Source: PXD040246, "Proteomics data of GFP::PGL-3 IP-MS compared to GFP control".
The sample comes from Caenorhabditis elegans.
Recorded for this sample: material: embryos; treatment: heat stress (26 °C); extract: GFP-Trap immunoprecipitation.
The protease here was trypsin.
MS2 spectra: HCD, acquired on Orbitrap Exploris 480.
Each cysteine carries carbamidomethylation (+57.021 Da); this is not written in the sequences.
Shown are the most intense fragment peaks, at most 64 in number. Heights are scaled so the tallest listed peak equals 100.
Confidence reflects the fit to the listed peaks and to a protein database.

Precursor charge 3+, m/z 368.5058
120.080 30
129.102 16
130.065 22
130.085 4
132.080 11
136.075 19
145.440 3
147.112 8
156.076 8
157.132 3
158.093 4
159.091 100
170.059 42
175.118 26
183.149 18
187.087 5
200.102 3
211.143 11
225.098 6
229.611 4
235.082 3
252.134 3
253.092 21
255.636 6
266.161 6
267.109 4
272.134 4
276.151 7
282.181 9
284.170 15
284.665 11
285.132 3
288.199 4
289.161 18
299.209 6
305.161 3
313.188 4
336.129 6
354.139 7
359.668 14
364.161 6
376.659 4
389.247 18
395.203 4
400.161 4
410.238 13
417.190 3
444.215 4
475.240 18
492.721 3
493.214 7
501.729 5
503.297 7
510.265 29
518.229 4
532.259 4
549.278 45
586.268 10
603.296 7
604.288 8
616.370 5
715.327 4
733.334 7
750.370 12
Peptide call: TDHFQWNR (prob. 99%)
Elemental formula: C49H66N16O14; Mass error: +1.0 ppm; Explained intensity: 38%; Backbone bonds with an ion: 7 of 7; Organism: Caenorhabditis elegans; Measured neutral mass: 1102.496 Da; Stretches of unproven order: none
Explained peaks:
y_1 175.118
y_2 289.161
y_3 475.240
y_4 603.296
y_5 750.370
y_6^2 444.215
y_7^2 501.729
b_3 354.139
y_1-NH3 158.093
y_2-NH3 272.134
y_3-NH3^2 229.611
y_4-NH3 586.268
y_5-NH3 733.334
y_7-H2O^2 492.721
y_7-NH3^2 493.214
b_3-H2O 336.129
int DHF 400.161
imm(F) 120.080
imm(W) 159.091